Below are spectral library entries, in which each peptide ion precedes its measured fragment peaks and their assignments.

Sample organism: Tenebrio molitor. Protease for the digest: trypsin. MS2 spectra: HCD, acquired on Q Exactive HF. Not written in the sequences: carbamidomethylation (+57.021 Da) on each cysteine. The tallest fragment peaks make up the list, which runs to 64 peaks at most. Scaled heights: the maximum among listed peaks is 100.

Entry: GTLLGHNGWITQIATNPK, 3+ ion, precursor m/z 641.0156
Mz = 110.072, i = 38, annotation = imm H
Mz = 120.081, i = 93
Mz = 129.066, i = 13
Mz = 129.103, i = 71, annotation = y1-H2O
Mz = 130.066, i = 28
Mz = 130.087, i = 18, annotation = y1-NH3
Mz = 136.076, i = 100
Mz = 143.118, i = 24
Mz = 147.113, i = 39, annotation = y1
Mz = 159.077, i = 14, annotation = b2
Mz = 159.092, i = 31, annotation = imm W
Mz = 159.113, i = 23
Mz = 171.114, i = 14
Mz = 173.129, i = 31
Mz = 175.119, i = 35
Mz = 186.087, i = 13
Mz = 187.107, i = 16
Mz = 193.097, i = 20
Mz = 196.145, i = 22
Mz = 197.129, i = 22
Mz = 199.181, i = 19
Mz = 200.140, i = 20
Mz = 201.124, i = 23
Mz = 207.113, i = 17
Mz = 214.155, i = 89
Mz = 215.139, i = 15
Mz = 226.155, i = 16, annotation = y2-H2O
Mz = 228.135, i = 16
Mz = 230.114, i = 29
Mz = 233.165, i = 20
Mz = 242.150, i = 28
Mz = 244.093, i = 14
Mz = 244.131, i = 14
Mz = 244.166, i = 64, annotation = y2
Mz = 253.092, i = 17
Mz = 254.150, i = 24, annotation = b3-H2O
Mz = 261.160, i = 14
Mz = 358.212, i = 17, annotation = y3
Mz = 374.216, i = 13
Mz = 459.257, i = 31, annotation = y4
Mz = 530.295, i = 59, annotation = y5
Mz = 549.279, i = 13
Mz = 618.324, i = 12
Mz = 631.363, i = 13
Mz = 643.381, i = 54, annotation = y6
Mz = 662.358, i = 21
Mz = 663.374, i = 13
Mz = 690.426, i = 13
Mz = 731.375, i = 25, annotation = y13-H2O(2+)
Mz = 750.395, i = 14, annotation = b8
Mz = 754.416, i = 17, annotation = y7-NH3
Mz = 756.398, i = 19
Mz = 771.442, i = 28, annotation = y7
Mz = 775.450, i = 29
Mz = 838.453, i = 13
Mz = 872.485, i = 36, annotation = y8
Mz = 874.520, i = 17
Mz = 909.488, i = 12
Mz = 910.496, i = 13
Mz = 936.469, i = 36, annotation = b9
Mz = 1021.548, i = 20
Mz = 1037.576, i = 26
Mz = 1038.581, i = 46
Mz = 1049.566, i = 13, annotation = b10
Assignment confidence: 99%

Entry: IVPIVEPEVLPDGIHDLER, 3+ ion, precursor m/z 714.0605
Mz = 116.830, i = 3
Mz = 120.081, i = 6
Mz = 129.102, i = 5
Mz = 136.076, i = 5
Mz = 159.092, i = 7
Mz = 175.119, i = 10, annotation = y1
Mz = 183.149, i = 61, annotation = PI-CO internal
Mz = 185.165, i = 34, annotation = a2
Mz = 199.108, i = 5, annotation = EP-CO internal
Mz = 200.140, i = 6
Mz = 200.323, i = 11
Mz = 201.123, i = 6, annotation = VE-CO internal
Mz = 211.144, i = 54, annotation = PI internal
Mz = 213.160, i = 16, annotation = b2
Mz = 227.102, i = 25, annotation = EP internal
Mz = 228.134, i = 4
Mz = 229.118, i = 10, annotation = VE internal
Mz = 309.118, i = 8
Mz = 310.212, i = 27, annotation = b3
Mz = 326.170, i = 43, annotation = VEP internal
Mz = 327.130, i = 15
Mz = 335.169, i = 9, annotation = y5(2+)
Mz = 338.134, i = 7
Mz = 345.139, i = 4
Mz = 357.176, i = 3
Mz = 383.202, i = 5, annotation = y6-NH3(2+)
Mz = 400.229, i = 20
Mz = 409.208, i = 8
Mz = 411.260, i = 15
Mz = 417.246, i = 10, annotation = y3
Mz = 420.224, i = 6, annotation = y7(2+)
Mz = 437.201, i = 11
Mz = 439.255, i = 43, annotation = PIVE internal
Mz = 455.211, i = 4, annotation = VEPE internal
Mz = 474.195, i = 5
Mz = 497.257, i = 5
Mz = 497.594, i = 5
Mz = 526.262, i = 30, annotation = y9(2+)
Mz = 532.274, i = 8, annotation = y4
Mz = 547.298, i = 4
Mz = 554.280, i = 4
Mz = 568.296, i = 4
Mz = 582.804, i = 10, annotation = y10(2+)
Mz = 604.319, i = 22
Mz = 632.339, i = 4, annotation = y11(2+)
Mz = 660.277, i = 4
Mz = 665.350, i = 11, annotation = PIVEPE internal
Mz = 667.366, i = 5
Mz = 669.330, i = 15, annotation = y5
Mz = 745.386, i = 28, annotation = y13(2+)
Mz = 751.388, i = 30
Mz = 764.419, i = 11
Mz = 800.902, i = 6, annotation = y14-H2O(2+)
Mz = 839.436, i = 25, annotation = y7
Mz = 850.419, i = 8
Mz = 937.468, i = 27
Mz = 954.466, i = 6, annotation = y8
Mz = 1033.511, i = 3, annotation = y9-H2O
Mz = 1051.516, i = 100, annotation = y9
Mz = 1084.535, i = 16
Mz = 1164.598, i = 19, annotation = y10
Mz = 1166.588, i = 3
Mz = 1263.675, i = 7, annotation = y11
Mz = 1489.767, i = 15, annotation = y13
Assignment confidence: 99%

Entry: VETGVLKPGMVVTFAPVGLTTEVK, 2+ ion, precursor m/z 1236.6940
Mz = 129.102, i = 51, annotation = y1-H2O
Mz = 147.113, i = 11, annotation = y1
Mz = 183.149, i = 9
Mz = 199.181, i = 13
Mz = 204.087, i = 9
Mz = 211.144, i = 21
Mz = 227.175, i = 16
Mz = 242.186, i = 22
Mz = 246.181, i = 11, annotation = y2
Mz = 258.144, i = 20, annotation = TGV internal
Mz = 259.093, i = 9
Mz = 310.212, i = 21
Mz = 356.219, i = 10
Mz = 357.215, i = 10, annotation = y3-H2O
Mz = 369.176, i = 16, annotation = b4-H2O
Mz = 371.229, i = 12, annotation = TGVL internal
Mz = 372.175, i = 8
Mz = 381.251, i = 11
Mz = 387.187, i = 28, annotation = b4
Mz = 404.251, i = 10
Mz = 452.286, i = 14
Mz = 458.262, i = 19, annotation = y4-H2O
Mz = 468.241, i = 9, annotation = b5-H2O
Mz = 476.272, i = 9, annotation = y4
Mz = 482.261, i = 9
Mz = 485.265, i = 13
Mz = 486.256, i = 39, annotation = b5
Mz = 500.273, i = 18
Mz = 503.318, i = 12
Mz = 571.346, i = 11, annotation = a6
Mz = 577.314, i = 11, annotation = y5
Mz = 581.330, i = 15, annotation = b6-H2O
Mz = 582.321, i = 11
Mz = 599.341, i = 23, annotation = b6
Mz = 627.347, i = 9
Mz = 695.402, i = 12
Mz = 727.441, i = 10, annotation = b7
Mz = 747.432, i = 11, annotation = y7
Mz = 762.401, i = 14
Mz = 794.468, i = 11
Mz = 819.425, i = 18
Mz = 865.508, i = 8
Mz = 926.989, i = 21
Mz = 937.529, i = 14, annotation = y18(2+)
Mz = 943.548, i = 43, annotation = y9
Mz = 969.505, i = 14
Mz = 987.511, i = 100
Mz = 1014.585, i = 15, annotation = y10
Mz = 1116.555, i = 13
Mz = 1210.669, i = 12
Mz = 1217.603, i = 34
Mz = 1262.699, i = 15, annotation = y12
Mz = 1316.658, i = 9
Mz = 1329.702, i = 16
Mz = 1361.769, i = 10, annotation = y13
Mz = 1373.690, i = 40
Mz = 1529.841, i = 15, annotation = b15
Mz = 1536.752, i = 25
Mz = 1607.791, i = 20
Mz = 1678.829, i = 28
Mz = 1745.955, i = 83, annotation = y17
Mz = 1853.952, i = 9
Mz = 1858.948, i = 10
Mz = 1988.063, i = 10
Assignment confidence: 99%

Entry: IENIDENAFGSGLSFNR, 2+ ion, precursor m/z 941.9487
Mz = 120.081, i = 52, annotation = imm F
Mz = 129.103, i = 24
Mz = 136.076, i = 24
Mz = 147.113, i = 14
Mz = 175.119, i = 40, annotation = y1
Mz = 183.113, i = 15
Mz = 200.139, i = 65, annotation = NI-CO internal
Mz = 215.139, i = 30, annotation = a2
Mz = 228.134, i = 36, annotation = NI internal
Mz = 233.128, i = 13
Mz = 233.165, i = 9
Mz = 240.098, i = 13
Mz = 243.134, i = 59, annotation = b2
Mz = 244.093, i = 22, annotation = EN internal
Mz = 261.124, i = 11
Mz = 289.161, i = 15, annotation = y2
Mz = 297.156, i = 9
Mz = 339.166, i = 9, annotation = b3-H2O
Mz = 343.162, i = 14, annotation = NID internal
Mz = 357.177, i = 95, annotation = b3
Mz = 358.172, i = 14
Mz = 390.161, i = 12
Mz = 430.160, i = 9, annotation = DENA internal
Mz = 430.242, i = 14
Mz = 436.231, i = 14, annotation = y3
Mz = 442.267, i = 16
Mz = 456.187, i = 9
Mz = 472.202, i = 14, annotation = ENID internal
Mz = 511.292, i = 12
Mz = 517.275, i = 12
Mz = 523.263, i = 46, annotation = y4
Mz = 568.265, i = 9, annotation = b5-NH3
Mz = 618.320, i = 19
Mz = 626.340, i = 15
Mz = 632.414, i = 19
Mz = 665.286, i = 20
Mz = 693.369, i = 33, annotation = y6
Mz = 731.413, i = 9
Mz = 747.375, i = 9
Mz = 780.309, i = 20
Mz = 780.412, i = 13
Mz = 781.295, i = 23
Mz = 837.423, i = 100, annotation = y8
Mz = 899.410, i = 11, annotation = b8
Mz = 910.953, i = 10
Mz = 919.459, i = 18
Mz = 923.959, i = 9
Mz = 924.487, i = 9
Mz = 926.471, i = 12
Mz = 932.466, i = 36
Mz = 932.960, i = 66
Mz = 984.490, i = 94, annotation = y9
Mz = 1021.576, i = 26
Mz = 1055.527, i = 51, annotation = y10
Mz = 1101.631, i = 18
Mz = 1102.633, i = 32
Mz = 1169.570, i = 47, annotation = y11
Mz = 1216.650, i = 12
Mz = 1217.657, i = 16
Mz = 1298.613, i = 35, annotation = y12
Mz = 1396.627, i = 13
Mz = 1413.638, i = 70, annotation = y13
Mz = 1526.732, i = 12, annotation = y14
Mz = 1640.764, i = 11, annotation = y15
Assignment confidence: 99%

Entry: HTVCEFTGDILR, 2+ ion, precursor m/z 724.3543
Mz = 110.072, i = 100, annotation = imm H
Mz = 113.071, i = 8
Mz = 120.081, i = 26, annotation = imm F
Mz = 126.055, i = 5
Mz = 129.102, i = 52
Mz = 130.087, i = 11
Mz = 133.043, i = 7, annotation = imm C(cam)
Mz = 136.076, i = 24
Mz = 138.055, i = 8
Mz = 143.118, i = 8
Mz = 147.113, i = 22
Mz = 158.092, i = 6, annotation = y1-NH3
Mz = 161.074, i = 16
Mz = 166.098, i = 10
Mz = 173.128, i = 10, annotation = TV-CO internal
Mz = 175.119, i = 30, annotation = y1
Mz = 183.149, i = 6
Mz = 185.164, i = 5
Mz = 193.096, i = 5
Mz = 195.088, i = 16
Mz = 199.181, i = 13, annotation = IL-CO internal
Mz = 201.124, i = 11, annotation = TV internal
Mz = 211.118, i = 9, annotation = a2
Mz = 215.138, i = 7
Mz = 221.101, i = 6, annotation = b2-H2O
Mz = 227.175, i = 7, annotation = IL internal
Mz = 239.114, i = 54, annotation = b2
Mz = 240.095, i = 7
Mz = 244.164, i = 5
Mz = 258.107, i = 8
Mz = 274.158, i = 29
Mz = 275.206, i = 5
Mz = 276.145, i = 13
Mz = 292.173, i = 5
Mz = 294.154, i = 6
Mz = 302.157, i = 14
Mz = 320.170, i = 5, annotation = b3-H2O
Mz = 401.287, i = 28, annotation = y3
Mz = 573.326, i = 7
Mz = 639.325, i = 6
Mz = 648.321, i = 5
Mz = 674.390, i = 11, annotation = y6
Mz = 693.328, i = 7
Mz = 706.344, i = 5
Mz = 714.850, i = 5
Mz = 715.349, i = 49, annotation = precursor-H2O(2+)
Mz = 777.360, i = 5
Mz = 804.418, i = 5, annotation = y7-NH3
Mz = 821.454, i = 15, annotation = y7
Mz = 880.449, i = 5
Mz = 947.465, i = 13
Mz = 950.496, i = 12, annotation = y8
Mz = 982.510, i = 7
Mz = 989.492, i = 15
Mz = 990.493, i = 19
Mz = 1029.415, i = 5, annotation = b9-H2O
Mz = 1110.525, i = 41, annotation = y9
Mz = 1145.592, i = 11
Mz = 1204.622, i = 7
Mz = 1209.593, i = 48, annotation = y10
Mz = 1220.596, i = 10
Mz = 1292.622, i = 5, annotation = y11-H2O
Mz = 1310.644, i = 28, annotation = y11
Mz = 1320.626, i = 16
Assignment confidence: 99%